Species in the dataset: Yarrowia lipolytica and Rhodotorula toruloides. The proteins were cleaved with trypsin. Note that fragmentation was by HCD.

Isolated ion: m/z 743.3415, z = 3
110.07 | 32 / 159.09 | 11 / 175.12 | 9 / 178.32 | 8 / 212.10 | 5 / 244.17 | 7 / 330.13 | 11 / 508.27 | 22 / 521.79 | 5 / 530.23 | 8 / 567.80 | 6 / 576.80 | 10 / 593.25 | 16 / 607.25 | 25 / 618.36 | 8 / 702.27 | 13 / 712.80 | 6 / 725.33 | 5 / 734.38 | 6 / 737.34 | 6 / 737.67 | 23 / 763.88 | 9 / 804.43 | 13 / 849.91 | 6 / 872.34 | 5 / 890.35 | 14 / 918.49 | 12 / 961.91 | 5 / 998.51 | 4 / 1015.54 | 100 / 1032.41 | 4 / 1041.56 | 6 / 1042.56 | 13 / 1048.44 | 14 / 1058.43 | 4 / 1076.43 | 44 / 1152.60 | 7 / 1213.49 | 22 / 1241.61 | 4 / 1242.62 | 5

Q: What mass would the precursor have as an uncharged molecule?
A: Result 2227.003 Da; calc: (m/z − 1.00728) × 3.

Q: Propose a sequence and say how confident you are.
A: {"REEDGDSTWHPNWTQTIR": "99%"}

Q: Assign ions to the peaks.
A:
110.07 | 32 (imm(H)) / 159.09 | 11 (imm(W)) / 175.12 | 9 (y1) / 178.32 | 8 (?) / 212.10 | 5 (int. PN) / 244.17 | 7 (?) / 330.13 | 11 (?) / 508.27 | 22 (y8(2+)) / 521.79 | 5 (?) / 530.23 | 8 (b4) / 567.80 | 6 (y9-H2O(2+)) / 576.80 | 10 (y9(2+)) / 593.25 | 16 (?) / 607.25 | 25 (b10(2+)) / 618.36 | 8 (y5) / 702.27 | 13 (b6) / 712.80 | 6 (b12(2+)) / 725.33 | 5 (?) / 734.38 | 6 (?) / 737.34 | 6 (precursor-H2O(3+)) / 737.67 | 23 (precursor-NH3(3+)) / 763.88 | 9 (y12(2+)) / 804.43 | 13 (y6) / 849.91 | 6 (y14(2+)) / 872.34 | 5 (b8-H2O) / 890.35 | 14 (b8) / 918.49 | 12 (y7) / 961.91 | 5 (b16-H2O(2+)) / 998.51 | 4 (y8-NH3) / 1015.54 | 100 (y8) / 1032.41 | 4 (?) / 1041.56 | 6 (?) / 1042.56 | 13 (?) / 1048.44 | 14 (a9) / 1058.43 | 4 (b9-H2O) / 1076.43 | 44 (b9) / 1152.60 | 7 (y9) / 1213.49 | 22 (b10) / 1241.61 | 4 (?) / 1242.62 | 5 (?)

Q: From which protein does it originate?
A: DNA-directed RNA polymerase (RHTO0S_19e02036g, A0A061BFA9, Rhodotorula toruloides), residues 537 to 554 (other genes whose proteins hold it: 1).